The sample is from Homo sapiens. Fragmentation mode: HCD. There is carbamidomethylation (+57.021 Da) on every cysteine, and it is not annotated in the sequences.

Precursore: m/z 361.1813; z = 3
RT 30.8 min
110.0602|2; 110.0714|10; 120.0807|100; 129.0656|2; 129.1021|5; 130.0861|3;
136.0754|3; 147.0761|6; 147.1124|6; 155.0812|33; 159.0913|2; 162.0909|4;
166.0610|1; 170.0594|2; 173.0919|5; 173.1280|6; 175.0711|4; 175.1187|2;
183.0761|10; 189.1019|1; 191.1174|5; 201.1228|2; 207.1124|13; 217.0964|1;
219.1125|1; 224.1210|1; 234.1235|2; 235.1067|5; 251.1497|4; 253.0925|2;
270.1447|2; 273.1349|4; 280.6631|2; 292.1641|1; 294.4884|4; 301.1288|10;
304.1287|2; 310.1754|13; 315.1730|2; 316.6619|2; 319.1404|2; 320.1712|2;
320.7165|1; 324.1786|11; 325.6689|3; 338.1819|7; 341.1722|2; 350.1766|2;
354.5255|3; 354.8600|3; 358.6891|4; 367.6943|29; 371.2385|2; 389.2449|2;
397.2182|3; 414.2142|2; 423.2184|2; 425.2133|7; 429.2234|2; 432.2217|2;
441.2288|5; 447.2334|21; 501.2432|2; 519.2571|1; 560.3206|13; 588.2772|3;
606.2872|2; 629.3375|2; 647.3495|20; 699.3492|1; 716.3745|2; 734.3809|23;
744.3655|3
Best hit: EAFSSIHYK
Confidence: firm, 99%
Other possibilities: none close
Mods: none | Formula: C50H72N12O15 | Calculated mass: 1080.5240 Da | Mass error: -1.8 ppm | Protein match: Zinc finger FYVE domain-containing protein 1 (ZFYVE1, Q9HBF4) | Protein positions: 352-360 | Residues the ladder does not order: E1-A2
Annotation: imm(H) (110.0714), imm(F) (120.0807), y1-H2O (129.1021), y1-NH3 (130.0861), imm(Y) (136.0754), y2-NH3 2+ (147.0761), y1 (147.1124), a2 (173.0919), internal SI-CO (173.1280), internal SS (175.0711), b2-H2O (183.0761), internal AF-CO (191.1174), internal SI (201.1228), internal FS-CO (207.1124), internal FS-H2O (217.0964), internal AF (219.1125), y3 2+ (224.1210), internal FS (235.1067), internal IH (251.1497), internal HY-CO (273.1349), y4 2+ (280.6631), y2-H2O (292.1641), y7 3+ (294.4884), internal HY (301.1288), y2 (310.1754), y5-H2O 2+ (315.1730), internal SIH-H2O (320.1712), y5 2+ (324.1786), internal SIH (338.1819), y6-H2O 2+ (358.6891), y6 2+ (367.6943), internal IHY (414.2142), internal SSIH (425.2133), y3-H2O (429.2234), y7-H2O 2+ (432.2217), y7 2+ (441.2288), y3 (447.2334), internal SIHY (501.2432), y4 (560.3206), y5-H2O (629.3375), y5 (647.3495), y6-H2O (716.3745), y6 (734.3809)